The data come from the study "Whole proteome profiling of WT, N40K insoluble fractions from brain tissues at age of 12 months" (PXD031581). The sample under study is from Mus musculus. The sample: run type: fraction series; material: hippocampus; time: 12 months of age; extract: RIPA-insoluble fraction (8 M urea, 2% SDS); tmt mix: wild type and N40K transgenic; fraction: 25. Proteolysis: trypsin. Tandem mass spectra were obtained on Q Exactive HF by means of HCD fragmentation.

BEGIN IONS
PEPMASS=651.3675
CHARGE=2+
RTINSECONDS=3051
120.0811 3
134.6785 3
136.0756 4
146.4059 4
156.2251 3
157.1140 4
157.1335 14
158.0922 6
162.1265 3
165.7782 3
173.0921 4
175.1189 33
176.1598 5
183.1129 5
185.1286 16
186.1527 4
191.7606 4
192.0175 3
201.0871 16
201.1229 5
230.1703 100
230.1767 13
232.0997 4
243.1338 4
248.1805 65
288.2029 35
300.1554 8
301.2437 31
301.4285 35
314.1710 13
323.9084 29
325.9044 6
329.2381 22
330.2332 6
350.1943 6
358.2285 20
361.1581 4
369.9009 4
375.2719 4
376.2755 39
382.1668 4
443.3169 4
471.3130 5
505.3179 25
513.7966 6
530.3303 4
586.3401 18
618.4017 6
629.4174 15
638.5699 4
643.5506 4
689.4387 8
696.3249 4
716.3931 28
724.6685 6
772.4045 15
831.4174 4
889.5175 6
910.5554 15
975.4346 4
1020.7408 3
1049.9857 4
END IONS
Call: [TMT6plex]-QLDGEIELR - 0.98
Chemical formula: C53[13C]4H97N14[15N]O19
Theoretical neutral mass: 1300.7190 Da
Precursor error: +1.1 ppm
Intensity explained: 37%
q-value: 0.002
Protein's organism: Mus musculus
What each peak is:
230.1703 → tag ion
288.2029 → y2
175.1189 → y1
716.3931 → y6
358.2285 → b1
586.3401 → b3
772.4045 → b5
300.1554 → internal-GEI
158.0922 → y1-NH3
330.2332 → a1
471.3130 → b2
530.3303 → y4
443.3169 → a2
831.4174 → y7